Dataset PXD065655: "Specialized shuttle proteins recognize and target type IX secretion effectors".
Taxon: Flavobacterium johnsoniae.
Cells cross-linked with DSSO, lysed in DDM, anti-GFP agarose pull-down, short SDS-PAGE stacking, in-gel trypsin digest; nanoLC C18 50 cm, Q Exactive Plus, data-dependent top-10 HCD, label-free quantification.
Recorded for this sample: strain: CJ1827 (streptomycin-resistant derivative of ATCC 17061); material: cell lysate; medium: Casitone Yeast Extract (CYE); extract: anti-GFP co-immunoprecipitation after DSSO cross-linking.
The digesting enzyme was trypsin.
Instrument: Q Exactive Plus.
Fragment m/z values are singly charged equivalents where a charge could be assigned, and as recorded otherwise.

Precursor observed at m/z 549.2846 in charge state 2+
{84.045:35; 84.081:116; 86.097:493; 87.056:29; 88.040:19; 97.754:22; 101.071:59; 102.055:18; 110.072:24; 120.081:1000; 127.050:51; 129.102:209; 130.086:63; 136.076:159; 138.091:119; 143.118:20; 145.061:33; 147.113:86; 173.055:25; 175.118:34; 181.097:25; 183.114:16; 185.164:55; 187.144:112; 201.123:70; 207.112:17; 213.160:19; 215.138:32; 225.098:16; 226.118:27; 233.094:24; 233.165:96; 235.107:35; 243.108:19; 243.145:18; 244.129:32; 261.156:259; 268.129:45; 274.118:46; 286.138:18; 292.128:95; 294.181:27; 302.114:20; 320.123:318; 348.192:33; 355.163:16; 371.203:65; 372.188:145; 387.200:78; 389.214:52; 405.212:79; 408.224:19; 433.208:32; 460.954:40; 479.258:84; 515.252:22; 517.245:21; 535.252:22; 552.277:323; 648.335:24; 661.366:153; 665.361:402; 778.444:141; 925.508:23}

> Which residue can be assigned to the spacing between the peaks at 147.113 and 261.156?
Spacing 114.043 -> asparagine (N), residue mass 114.043.

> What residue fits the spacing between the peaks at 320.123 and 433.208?
Peak-to-peak difference 113.085; matches leucine or isoleucine (L/I), residue mass 113.084.

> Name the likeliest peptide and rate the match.
GDFLLYQNK
Match probability: 0.99

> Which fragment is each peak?
147.113 is y1 +K, 261.156 is y2 +N, 389.214 is y3 +Q, 552.277 is y4 +Y, 665.361 is y5 +L, 778.444 is y6 +L, 925.508 is y7 +F, 173.055 is b2 +GD, 320.123 is b3 +F, 433.208 is b4 +L, 129.102 is y1-H2O, 130.086 is y1-NH3, 243.145 is y2-H2O, 244.129 is y2-NH3, 371.203 is y3-H2O, 372.188 is y3-NH3, 535.252 is y4-NH3, 268.129 is y4-NH3^2, 648.335 is y5-NH3, 302.114 is b3-H2O, 145.061 is a2, 292.128 is a3, 405.212 is a4, 243.108 is internal QN, 84.045 is imm(Q-NH3), 84.081 is imm(K-NH3), 86.097 is imm(L/I), 87.056 is imm(N), 88.040 is imm(D), 101.071 is imm(Q), 120.081 is imm(F), 136.076 is imm(Y)

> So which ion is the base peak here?
m/z 120.081 is due to imm(F), that is, the immonium ion of phenylalanine.